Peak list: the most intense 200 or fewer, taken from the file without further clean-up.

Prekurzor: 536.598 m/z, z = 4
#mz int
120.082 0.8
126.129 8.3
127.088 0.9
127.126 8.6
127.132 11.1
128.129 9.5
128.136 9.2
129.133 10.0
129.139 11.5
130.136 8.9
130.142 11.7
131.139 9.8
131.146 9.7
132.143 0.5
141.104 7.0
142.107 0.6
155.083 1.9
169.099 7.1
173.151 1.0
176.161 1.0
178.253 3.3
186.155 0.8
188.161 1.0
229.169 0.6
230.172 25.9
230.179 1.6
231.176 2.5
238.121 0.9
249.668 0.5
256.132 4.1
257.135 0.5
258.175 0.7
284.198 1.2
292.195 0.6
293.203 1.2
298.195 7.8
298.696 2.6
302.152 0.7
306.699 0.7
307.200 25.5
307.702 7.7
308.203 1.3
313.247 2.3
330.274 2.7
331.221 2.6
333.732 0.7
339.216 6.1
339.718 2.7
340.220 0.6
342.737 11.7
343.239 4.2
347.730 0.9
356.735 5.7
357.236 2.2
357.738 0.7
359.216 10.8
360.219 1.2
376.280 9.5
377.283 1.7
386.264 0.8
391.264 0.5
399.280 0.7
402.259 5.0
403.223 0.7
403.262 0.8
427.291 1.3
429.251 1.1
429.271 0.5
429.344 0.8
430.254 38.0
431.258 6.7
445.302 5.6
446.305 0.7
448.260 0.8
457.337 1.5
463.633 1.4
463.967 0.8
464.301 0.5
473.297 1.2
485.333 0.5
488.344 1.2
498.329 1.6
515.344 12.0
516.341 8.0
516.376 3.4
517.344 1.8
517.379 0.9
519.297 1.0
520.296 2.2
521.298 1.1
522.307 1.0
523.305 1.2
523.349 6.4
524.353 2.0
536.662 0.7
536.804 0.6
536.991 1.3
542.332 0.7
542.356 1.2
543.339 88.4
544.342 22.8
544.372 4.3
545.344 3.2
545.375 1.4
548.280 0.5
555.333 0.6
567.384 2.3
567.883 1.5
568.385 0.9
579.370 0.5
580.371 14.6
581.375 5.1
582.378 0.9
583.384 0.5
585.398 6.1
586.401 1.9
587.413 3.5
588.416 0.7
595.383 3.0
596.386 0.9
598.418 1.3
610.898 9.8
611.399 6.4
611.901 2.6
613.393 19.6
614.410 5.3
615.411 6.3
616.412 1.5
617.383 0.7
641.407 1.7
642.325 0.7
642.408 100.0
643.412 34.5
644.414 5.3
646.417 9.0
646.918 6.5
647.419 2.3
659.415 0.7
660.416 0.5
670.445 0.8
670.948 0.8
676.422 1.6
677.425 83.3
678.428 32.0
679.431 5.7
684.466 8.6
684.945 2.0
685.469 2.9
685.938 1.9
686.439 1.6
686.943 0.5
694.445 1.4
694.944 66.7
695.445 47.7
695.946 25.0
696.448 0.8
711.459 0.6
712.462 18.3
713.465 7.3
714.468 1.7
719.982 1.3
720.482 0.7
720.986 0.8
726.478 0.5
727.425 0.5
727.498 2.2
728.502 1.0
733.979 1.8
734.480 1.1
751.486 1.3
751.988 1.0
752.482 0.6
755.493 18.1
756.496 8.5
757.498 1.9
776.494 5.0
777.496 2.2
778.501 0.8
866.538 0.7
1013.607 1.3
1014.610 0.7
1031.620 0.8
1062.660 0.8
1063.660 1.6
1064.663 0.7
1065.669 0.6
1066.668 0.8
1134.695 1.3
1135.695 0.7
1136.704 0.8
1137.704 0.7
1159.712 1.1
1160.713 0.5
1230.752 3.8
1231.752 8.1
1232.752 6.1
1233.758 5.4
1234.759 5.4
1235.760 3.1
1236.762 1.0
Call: (tmt)-EAIVIPASK(tmt)VPGFK(tmt), 0.99
Chemical formula: C93[13C]12H174N19[15N]3O24
Intensity explained: 83%
Bond coverage: 13 of 13
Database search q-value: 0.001
Source protein: Histone family protein DNA-binding protein (Dhaf_0135, B8FZC1)
Location: 67-80
Species: Desulfitobacterium hafniense
Peak assignments: 120.082 imm(F); 126.129 reporter; 127.088 int. PG-CO; 127.126 reporter; 127.132 reporter; 128.129 reporter; 128.136 reporter; 129.133 reporter; 129.139 reporter; 130.136 reporter; 130.142 reporter; 131.139 reporter; 131.146 reporter; 132.143 reporter isotope; 141.104 int. PA-CO; 142.107 int. PA-CO isotope; 155.083 int. PG; 169.099 int. PA; 230.172 cleaved tag; 231.176 cleaved tag isotope; 238.121 int. PAS-H2O; 256.132 int. PAS; 257.135 int. PAS isotope; 284.198 int. AIV; 302.152 int. PGF; 331.221 a1; 339.216 y4²⁺; 339.718 y4²⁺ isotope; 340.220 y4²⁺ 2nd isotope; 359.216 b1; 360.219 b1 isotope; 376.280 y1; 377.283 y1 isotope; 402.259 a2; 403.262 a2 isotope; 427.291 int. SK(tmt)-H2O; 429.344 int. K(tmt)V-CO; 430.254 b2; 431.258 b2 isotope; 445.302 int. SK(tmt); 446.305 int. SK(tmt) isotope; 457.337 int. K(tmt)V; 463.633 y9³⁺; 463.967 y9³⁺ isotope; 464.301 y9³⁺ 2nd isotope; 498.329 int. ASK(tmt)-H2O; 515.344 a3; 516.341 int. ASK(tmt); 517.344 int. ASK(tmt) isotope; 523.349 y2; 524.353 y2 isotope; 543.339 b3; 544.342 b3 isotope; 544.372 int. SK(tmt)V; 545.344 b3 2nd isotope; 545.375 int. SK(tmt)V isotope; 567.384 y6²⁺; 567.883 y6²⁺ isotope; 568.385 y6²⁺ 2nd isotope; 580.371 y3; 581.375 y3 isotope; 582.378 y3 2nd isotope; 583.384 y3 3rd isotope; 610.898 y7²⁺; 611.399 y7²⁺ isotope; 611.901 y7²⁺ 2nd isotope; 613.393 int. PASK(tmt); 614.410 a4; 615.411 int. ASK(tmt)V; 616.412 int. ASK(tmt)V isotope; 642.408 b4; 643.412 b4 isotope; 644.414 b4 2nd isotope; 646.417 y8²⁺; 646.918 y8²⁺ isotope; 647.419 y8²⁺ 2nd isotope; 659.415 y4-H2O; 660.416 y4-H2O isotope; 677.425 y4; 678.428 y4 isotope; 679.431 y4 2nd isotope; 685.938 y9-H2O²⁺; 686.439 y9-H2O²⁺ isotope; 686.943 y9-H2O²⁺ 2nd isotope; 694.944 y9²⁺; 695.445 y9²⁺ isotope; 695.946 y9²⁺ 2nd isotope; 696.448 y9²⁺ 3rd isotope; 712.462 int. PASK(tmt)V; 713.465 int. PASK(tmt)V isotope; 714.468 int. PASK(tmt)V 2nd isotope; 727.498 a5; 728.502 a5 isotope; 733.979 b10²⁺; 734.480 b10²⁺ isotope; 751.486 y10²⁺; 751.988 y10²⁺ isotope; 755.493 b5; 756.496 b5 isotope; 757.498 b5 2nd isotope; 776.494 y5; 777.496 y5 isotope; 778.501 y5 2nd isotope

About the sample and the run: The sample was taken from Desulfitobacterium hafniense DCB-2. Recorded for this sample: strain: DCB-2; material: cells; extract: OFF-Gel peptide fraction; fraction: 11. Proteolysis: trypsin. Mass spectrometer: Orbitrap Fusion Lumos. Fragmentation method: HCD.